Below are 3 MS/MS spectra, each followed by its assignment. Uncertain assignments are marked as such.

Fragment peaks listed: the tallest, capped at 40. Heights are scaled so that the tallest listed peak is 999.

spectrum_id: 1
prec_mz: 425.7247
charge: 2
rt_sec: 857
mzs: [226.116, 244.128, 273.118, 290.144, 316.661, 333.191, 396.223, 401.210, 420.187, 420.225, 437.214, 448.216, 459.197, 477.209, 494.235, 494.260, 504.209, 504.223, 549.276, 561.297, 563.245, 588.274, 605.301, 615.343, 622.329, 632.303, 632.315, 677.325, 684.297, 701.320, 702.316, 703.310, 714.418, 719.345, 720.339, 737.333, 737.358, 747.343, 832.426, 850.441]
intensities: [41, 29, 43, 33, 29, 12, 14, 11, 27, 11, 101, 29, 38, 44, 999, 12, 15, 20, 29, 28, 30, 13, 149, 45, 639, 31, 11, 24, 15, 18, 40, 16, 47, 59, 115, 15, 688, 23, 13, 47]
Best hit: IDKGFDR
Estimated probability: 99%
Next best: n/a
Calculated monoisotopic mass: 849.4345 Da
Explained intensity: 85%
Observed mass: 849.435 Da
Order not shown by the fragments: D6-R7
Fragment matches: y2 = 290.144, y3 = 437.214, y4 = 494.235, y5 = 622.329, y6 = 737.358, b5 = 561.297, y2-NH3 = 273.118, y3-NH3 = 420.187, y4-NH3 = 477.209, y5-NH3 = 605.301, y6-H2O = 719.345, y6-NH3 = 720.339, b4-H2O = 396.223, p = 850.441, int. DK = 244.128, int. KGF = 333.191, int. DKGF = 448.216

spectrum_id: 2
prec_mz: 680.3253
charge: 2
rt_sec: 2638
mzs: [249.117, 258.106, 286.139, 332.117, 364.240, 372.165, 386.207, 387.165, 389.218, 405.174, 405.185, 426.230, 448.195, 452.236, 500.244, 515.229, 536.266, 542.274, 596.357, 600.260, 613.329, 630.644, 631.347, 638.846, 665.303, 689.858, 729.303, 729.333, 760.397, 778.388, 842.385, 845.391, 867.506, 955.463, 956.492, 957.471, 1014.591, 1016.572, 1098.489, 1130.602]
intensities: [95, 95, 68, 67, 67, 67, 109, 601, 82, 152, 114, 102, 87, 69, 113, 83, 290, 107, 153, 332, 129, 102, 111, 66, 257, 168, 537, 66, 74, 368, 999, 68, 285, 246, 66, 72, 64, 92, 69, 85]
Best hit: EFQLLEFM(ox)MR
Estimated probability: 55%
Next best: EFQLLEFMM(ox)R (prob. 40%)
Observed mass: 1358.636 Da
Fragment matches (best match): y4 = 600.260, y5 = 729.303, y6 = 842.385, y7 = 955.463, y8^2 = 542.274, b3 = 405.174, b5 = 631.347, b6 = 760.397, y4-CH4SO = 536.266, y5-CH4SO = 665.303, y6-CH4SO = 778.388, b3-H2O = 387.165, b4-H2O = 500.244, b5-H2O = 613.329, int. FQL = 389.218

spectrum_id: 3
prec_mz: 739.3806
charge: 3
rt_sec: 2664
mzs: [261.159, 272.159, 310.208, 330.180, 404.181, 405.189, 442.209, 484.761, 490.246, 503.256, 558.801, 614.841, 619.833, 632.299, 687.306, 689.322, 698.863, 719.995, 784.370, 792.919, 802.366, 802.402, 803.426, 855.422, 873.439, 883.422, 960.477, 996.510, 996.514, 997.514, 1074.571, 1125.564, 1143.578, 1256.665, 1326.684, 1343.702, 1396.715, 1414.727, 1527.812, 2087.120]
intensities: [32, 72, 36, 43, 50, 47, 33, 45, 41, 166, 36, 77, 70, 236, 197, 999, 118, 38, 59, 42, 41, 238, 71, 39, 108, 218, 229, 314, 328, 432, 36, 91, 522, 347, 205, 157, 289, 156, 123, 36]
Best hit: REGDQTPVLFLSALGEVNDR
Estimated probability: 99%
Next best: n/a
Calculated monoisotopic mass: 2215.1233 Da
Explained intensity: 79%
Observed mass: 2215.120 Da
Order not shown by the fragments: R1-T6, V17-R20
Fragment matches: y4 = 503.256, y5 = 632.299, y6 = 689.322, y7 = 802.402, y8 = 873.439, y9 = 960.477, b6 = 687.306, b7 = 784.370, b8 = 883.422, b8^2 = 442.209, b9 = 996.510, b10 = 1143.578, b11 = 1256.665, b12 = 1343.702, b13 = 1414.727, b14 = 1527.812, b15^2 = 792.919, y8-H2O = 855.422, b9-NH3^2 = 490.246, b10-H2O = 1125.564, b11-H2O^2 = 619.833, b12-NH3 = 1326.684, b13-H2O = 1396.715, b13-H2O^2 = 698.863, int. LF = 261.159, int. LSA = 272.159

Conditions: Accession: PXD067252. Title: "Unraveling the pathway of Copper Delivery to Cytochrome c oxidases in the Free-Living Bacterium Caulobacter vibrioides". Sample species: Caulobacter vibrioides NA1000. Washed cell pellets lysed by pressure disruption with 0.01% SDS; FASP with DTT/iodoacetamide and overnight trypsin digestion; nanoElute C18 25 cm nano-LC coupled to timsTOF Pro, DDA-PASEF, Mascot search. The enzyme used for digestion was trypsin. Instrument used: timsTOF Pro.